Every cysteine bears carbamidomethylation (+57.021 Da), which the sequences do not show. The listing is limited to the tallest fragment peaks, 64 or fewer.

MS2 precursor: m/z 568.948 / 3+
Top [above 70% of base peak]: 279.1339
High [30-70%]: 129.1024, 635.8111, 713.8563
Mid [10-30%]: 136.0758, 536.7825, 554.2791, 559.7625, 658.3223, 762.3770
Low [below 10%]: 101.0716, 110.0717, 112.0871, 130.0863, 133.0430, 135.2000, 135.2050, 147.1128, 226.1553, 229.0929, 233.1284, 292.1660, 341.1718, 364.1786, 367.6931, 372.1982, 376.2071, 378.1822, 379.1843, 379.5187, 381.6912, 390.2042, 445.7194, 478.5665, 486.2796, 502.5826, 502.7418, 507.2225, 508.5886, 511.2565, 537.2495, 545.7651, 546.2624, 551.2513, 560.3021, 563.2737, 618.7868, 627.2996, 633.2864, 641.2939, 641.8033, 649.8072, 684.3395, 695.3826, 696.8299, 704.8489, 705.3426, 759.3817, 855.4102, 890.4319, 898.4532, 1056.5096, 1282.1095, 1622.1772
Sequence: SQRRGGHQNNYKPY (90%)
Monoisotopic mass: 1703.8240 Da
Bonds covered: 6 of 13
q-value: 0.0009
Source protein: Heterogeneous nuclear ribonucleoprotein A/B (Hnrnpab, Q99020)
Residues: 272-285
Organism: Mus musculus
Precursor neutral mass: 1703.822 Da
Peak annotations:
  279.1339 y_2 +PY
  684.3395 y_5 +NYK
  372.1982 b_3 +SQR
  390.2042 b_7^2
  511.2565 b_9^2 +QN
  649.8072 b_11^2 +NY
  713.8563 b_12^2 +K
  762.3770 b_13^2 +P
  381.6912 b_7-NH3^2
  890.4319 b_8-NH3
  445.7194 b_8-NH3^2
  502.7418 b_9-NH3^2
  559.7625 b_10-NH3^2
  641.2939 b_11-NH3^2
  704.8489 b_12-H2O^2
  705.3426 b_12-NH3^2
  563.2737 precursor-NH3^3
  226.1553 int KP
  229.0929 int NN
  292.1660 int YK
  101.0716 imm Q
  110.0717 imm H
  112.0871 imm R-NH3
  136.0758 imm Y

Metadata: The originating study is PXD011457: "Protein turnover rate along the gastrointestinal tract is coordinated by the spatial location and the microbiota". The sample comes from Mus musculus. Conditions of this sample: fraction: SAX fraction pH 11. Proteins were digested with trypsin. The method of fragmentation was HCD.